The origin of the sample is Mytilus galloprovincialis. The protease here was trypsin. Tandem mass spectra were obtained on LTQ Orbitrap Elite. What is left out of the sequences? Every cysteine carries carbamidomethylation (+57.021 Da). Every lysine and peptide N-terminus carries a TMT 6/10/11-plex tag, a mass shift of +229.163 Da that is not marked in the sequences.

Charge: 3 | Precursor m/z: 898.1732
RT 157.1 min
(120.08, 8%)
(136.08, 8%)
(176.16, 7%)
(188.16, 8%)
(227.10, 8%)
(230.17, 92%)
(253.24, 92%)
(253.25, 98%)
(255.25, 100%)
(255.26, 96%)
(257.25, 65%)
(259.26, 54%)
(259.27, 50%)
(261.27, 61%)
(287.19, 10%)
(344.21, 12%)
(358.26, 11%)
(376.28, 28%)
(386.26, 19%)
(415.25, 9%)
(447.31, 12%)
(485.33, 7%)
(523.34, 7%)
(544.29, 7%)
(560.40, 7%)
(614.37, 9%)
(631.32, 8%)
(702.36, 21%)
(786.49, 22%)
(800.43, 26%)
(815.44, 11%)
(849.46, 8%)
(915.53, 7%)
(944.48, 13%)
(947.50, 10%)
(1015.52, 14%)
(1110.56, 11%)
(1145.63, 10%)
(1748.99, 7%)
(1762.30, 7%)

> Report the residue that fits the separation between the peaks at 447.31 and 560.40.
They sit 113.09 apart, and that matches leucine or isoleucine (L/I) (residue mass 113.08).

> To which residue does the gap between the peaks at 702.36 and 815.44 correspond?
With a residue mass of 113.08, leucine or isoleucine (L/I) matches the gap of 113.08.

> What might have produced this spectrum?
NAESAIEALKEYEPEIAK
Chance of being right: 99%
Other contenders: none

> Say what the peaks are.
{"136.08": "imm Y", "230.17": "cleaved tag", "344.21": "b1", "358.26": "y1-H2O", "376.28": "y1", "415.25": "b2", "447.31": "y2", "544.29": "b3", "560.40": "y3", "631.32": "b4", "702.36": "b5", "786.49": "y5", "815.44": "b6", "915.53": "y6", "944.48": "b7", "1015.52": "b8"}

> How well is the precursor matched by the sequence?
Error in ppm: +1.4 (calculated m/z 898.1719).

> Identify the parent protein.
Calcium-transporting ATPase (MGAL_10B034809, A0A8B6G4E0), residues 111 to 128.